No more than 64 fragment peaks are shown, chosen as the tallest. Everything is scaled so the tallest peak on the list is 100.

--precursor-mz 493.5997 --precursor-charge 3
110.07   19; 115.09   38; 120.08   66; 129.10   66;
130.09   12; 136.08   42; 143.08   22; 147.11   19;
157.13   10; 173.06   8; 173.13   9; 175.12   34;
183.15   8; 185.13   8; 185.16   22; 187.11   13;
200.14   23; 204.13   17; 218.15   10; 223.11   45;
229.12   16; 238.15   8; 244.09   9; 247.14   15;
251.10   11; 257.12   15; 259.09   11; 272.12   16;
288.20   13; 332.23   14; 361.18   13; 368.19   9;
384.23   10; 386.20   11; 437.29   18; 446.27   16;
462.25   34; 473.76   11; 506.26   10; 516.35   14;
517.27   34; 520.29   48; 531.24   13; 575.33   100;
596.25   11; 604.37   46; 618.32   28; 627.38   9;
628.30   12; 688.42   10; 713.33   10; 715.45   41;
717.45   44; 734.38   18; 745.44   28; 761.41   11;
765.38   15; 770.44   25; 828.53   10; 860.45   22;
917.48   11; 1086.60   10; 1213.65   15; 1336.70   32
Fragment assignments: 115.09 (a2), 129.10 (y1-H2O), 130.09 (y1-NH3), 136.08 (Imm-Y), 143.08 (b2), 147.11 (y1), 332.23 (y2), 516.35 (y4), 627.38 (y5-NH3), 715.45 (y6), 828.53 (y7), 1336.70 (y11)
Peptide call: AASYEEIAQAIK(cam)K (more likely than not, 75%)
Observed mass: 1477.777 Da

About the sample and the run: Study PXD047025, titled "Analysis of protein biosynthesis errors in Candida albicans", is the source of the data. The specimen is from Candida albicans. Experimental condition: strain: T0; genotype: wild type; material: cells; medium: YPD; time: exponential phase (OD 1.0-1.5). Digestion was done with trypsin. Spectra were acquired on Q Exactive.